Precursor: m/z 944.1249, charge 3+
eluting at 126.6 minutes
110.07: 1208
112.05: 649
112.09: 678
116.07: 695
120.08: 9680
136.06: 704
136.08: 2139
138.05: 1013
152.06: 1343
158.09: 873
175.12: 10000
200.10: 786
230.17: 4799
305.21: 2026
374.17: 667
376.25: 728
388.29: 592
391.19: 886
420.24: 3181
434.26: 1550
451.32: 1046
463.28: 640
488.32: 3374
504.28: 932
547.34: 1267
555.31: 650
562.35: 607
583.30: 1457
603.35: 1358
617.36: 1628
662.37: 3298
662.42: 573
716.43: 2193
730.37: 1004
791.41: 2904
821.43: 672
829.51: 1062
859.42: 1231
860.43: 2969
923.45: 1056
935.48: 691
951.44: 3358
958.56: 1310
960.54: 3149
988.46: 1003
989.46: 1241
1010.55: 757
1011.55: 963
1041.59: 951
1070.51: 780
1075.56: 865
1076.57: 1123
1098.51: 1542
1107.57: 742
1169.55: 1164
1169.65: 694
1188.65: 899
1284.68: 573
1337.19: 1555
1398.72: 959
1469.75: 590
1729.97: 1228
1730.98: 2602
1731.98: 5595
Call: (+304.21)-ELDEC(+57.02)FAQANDQM(+15.99)EILDSLIR (0.99)
PTMs: a TMTpro tag on the N-terminus, carbamidomethylation on C5 and oxidation on M13; Precursor error: +1.5 ppm; Matched intensity: 50%; Bonds covered: 13 of 20; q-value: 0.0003; Precursor neutral mass: 2829.353 Da; Stretches of unproven order: Q8-M13, S18-I20
Annotation:
* 175.12 = y1
* 488.32 = y4
* 603.35 = y5
* 716.43 = y6
* 829.51 = y7
* 958.56 = y8
* 434.26 = b1
* 547.34 = b2
* 662.37 = b3
* 791.41 = b4
* 951.44 = b5
* 1098.51 = b6
* 1169.55 = b7
* 158.09 = y1-NH3
* 1041.59 = y9-CH4SO
* 1169.65 = y10-CH4SO
* 1284.68 = y11-CH4SO
* 1398.72 = y12-CH4SO
* 1469.75 = y13-CH4SO
* 923.45 = a5
* 1070.51 = a6
* 200.10 = int. AQ
* 112.09 = immonium R-NH3
* 120.08 = immonium F
* 305.21 = whole tag
Apparently also in the isolation window: (+304.21)-DYFEEYGK(+304.21)IDTIEIITDR, 3+, precursor 943.50. Ions: y3 391.19, y4 504.28, b2 583.30, y5 617.36, b3 730.37, b4 859.42, y8 960.54, b5 988.46, y9 1075.56, y10 1188.65

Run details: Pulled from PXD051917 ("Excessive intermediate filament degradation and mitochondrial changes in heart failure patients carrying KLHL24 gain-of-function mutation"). Sample: Homo sapiens. Digestion of the proteins employed trypsin. These are HCD spectra acquired on Orbitrap Exploris 480.